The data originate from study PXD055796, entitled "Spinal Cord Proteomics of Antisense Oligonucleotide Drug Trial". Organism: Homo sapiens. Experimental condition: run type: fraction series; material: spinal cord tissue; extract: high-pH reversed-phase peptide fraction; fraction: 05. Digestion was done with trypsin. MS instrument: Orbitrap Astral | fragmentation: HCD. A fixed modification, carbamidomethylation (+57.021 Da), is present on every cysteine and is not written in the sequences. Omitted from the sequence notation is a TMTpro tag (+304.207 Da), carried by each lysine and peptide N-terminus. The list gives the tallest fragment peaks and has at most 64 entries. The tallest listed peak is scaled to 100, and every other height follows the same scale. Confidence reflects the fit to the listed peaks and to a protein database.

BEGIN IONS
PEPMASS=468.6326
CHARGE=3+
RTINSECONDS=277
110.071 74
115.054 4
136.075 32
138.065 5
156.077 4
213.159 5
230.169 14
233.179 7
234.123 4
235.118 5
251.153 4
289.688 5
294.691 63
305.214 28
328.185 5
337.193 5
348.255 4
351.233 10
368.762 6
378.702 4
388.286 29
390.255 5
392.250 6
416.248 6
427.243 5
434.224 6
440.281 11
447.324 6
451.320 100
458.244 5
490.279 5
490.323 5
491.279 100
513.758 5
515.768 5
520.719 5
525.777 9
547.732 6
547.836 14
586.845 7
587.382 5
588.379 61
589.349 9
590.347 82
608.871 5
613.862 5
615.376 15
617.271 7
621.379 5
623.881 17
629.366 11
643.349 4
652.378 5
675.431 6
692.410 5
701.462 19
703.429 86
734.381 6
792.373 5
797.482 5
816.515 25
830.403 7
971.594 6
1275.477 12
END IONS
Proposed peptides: {"ADVILHK": 0.85, "something unlisted": 0.15}
Mods: only the fixed ones
Molecular formula: C52[13C]14H112N12[15N]4O16
Calculated mass: 1402.8793 Da
Error: -2.4 ppm
Cleavages seen: 5 of 6
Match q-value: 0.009
Taxon: Homo sapiens
Precursor neutral mass: 1402.876 Da
Order not shown by the fragments: A1-D2
Interpreted peaks: Imm-H 110.071; int(VI) 213.159; int(LH) 251.153; y2^2 294.691; cleaved tag 305.214; int(DVI) 328.185; a1 348.255; y3^2 351.233; y1 451.320; b2 491.279; y2 588.379; b3 590.347; a4 675.431; y3 701.462; b4 703.429; b5 816.515